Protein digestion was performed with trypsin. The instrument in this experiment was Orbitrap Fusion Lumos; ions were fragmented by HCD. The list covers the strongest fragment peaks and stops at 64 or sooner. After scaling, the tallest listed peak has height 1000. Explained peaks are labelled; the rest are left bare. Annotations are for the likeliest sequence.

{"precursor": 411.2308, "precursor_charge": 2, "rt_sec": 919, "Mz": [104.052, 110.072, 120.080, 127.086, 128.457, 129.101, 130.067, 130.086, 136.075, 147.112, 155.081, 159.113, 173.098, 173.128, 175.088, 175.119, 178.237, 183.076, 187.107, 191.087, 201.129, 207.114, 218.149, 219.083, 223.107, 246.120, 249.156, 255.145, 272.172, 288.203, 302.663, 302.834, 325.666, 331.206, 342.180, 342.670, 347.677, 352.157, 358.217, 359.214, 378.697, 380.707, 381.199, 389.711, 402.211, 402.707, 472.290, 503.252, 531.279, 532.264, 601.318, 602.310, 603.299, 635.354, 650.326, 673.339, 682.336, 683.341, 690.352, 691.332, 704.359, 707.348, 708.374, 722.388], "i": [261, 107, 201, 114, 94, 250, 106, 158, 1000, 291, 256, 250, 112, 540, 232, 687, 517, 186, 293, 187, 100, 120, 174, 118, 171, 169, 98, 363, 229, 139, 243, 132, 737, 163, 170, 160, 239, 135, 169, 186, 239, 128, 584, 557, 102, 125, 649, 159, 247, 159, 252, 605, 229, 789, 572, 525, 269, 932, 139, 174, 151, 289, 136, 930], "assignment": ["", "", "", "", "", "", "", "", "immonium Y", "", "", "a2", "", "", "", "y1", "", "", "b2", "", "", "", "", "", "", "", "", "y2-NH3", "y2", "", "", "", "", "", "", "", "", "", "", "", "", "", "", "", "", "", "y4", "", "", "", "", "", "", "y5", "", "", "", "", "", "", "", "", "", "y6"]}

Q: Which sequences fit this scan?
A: VSYTVPR, probability 0.95

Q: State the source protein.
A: Uncharacterized protein (I4F81_005232, A0ACC3BXK9, Pyropia yezoensis), residues 259 to 265.

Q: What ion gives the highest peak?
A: The annotation at m/z 136.075 is immonium Y, which stands for the immonium ion of tyrosine.